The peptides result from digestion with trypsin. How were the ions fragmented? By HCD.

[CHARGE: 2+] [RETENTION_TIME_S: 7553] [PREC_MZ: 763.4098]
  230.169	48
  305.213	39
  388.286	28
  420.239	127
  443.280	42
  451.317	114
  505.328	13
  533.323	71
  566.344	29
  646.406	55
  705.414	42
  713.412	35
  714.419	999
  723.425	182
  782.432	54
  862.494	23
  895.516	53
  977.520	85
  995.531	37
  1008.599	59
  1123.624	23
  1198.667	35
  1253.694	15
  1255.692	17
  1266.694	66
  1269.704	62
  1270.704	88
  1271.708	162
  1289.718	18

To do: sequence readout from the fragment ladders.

The precursor at m/z 763.4098 with charge 2+ has a neutral mass of 1524.805 Da.

With water plus a proton (19.018) as the starting point, the y ladder from the C-terminus reads:
y1 451.317: +432.299 = K(+304.21)
y2 566.344: +115.027 = D
y3 713.412: +147.068 = F
Subtracting the last y ion from MH+: 812.40 = a gap, left open

b series from the N-terminal end, starting value H+ (1.007):
b1 420.239: +419.232 = D with the terminal +304.21
b2 533.323: +113.084 = L/I
b3 646.406: +113.083 = L/I

Given the precursor mass, the b ion at 646.406 and the y ion at 713.412 break bonds that are 167.00 apart: S(+79.97)

The match is the peptide [+304.2071]-DILS[+79.9663]FDK[+304.2071]. Its calculated mass is 1524.809 Da. The mass differences alone cannot distinguish L from I.

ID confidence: confident
Annotation: 451.317 is y1, 566.344 is y2, 713.412 is y3, 420.239 is b1, 533.323 is b2, 646.406 is b3, 782.432 is y4-H3PO4, 895.516 is y5-H3PO4, 1008.599 is y6-H3PO4, 862.494 is b5-H3PO4, 977.520 is b6-H3PO4, 505.328 is a2, 714.419 is p-H3PO4 2+, 305.213 is intact tag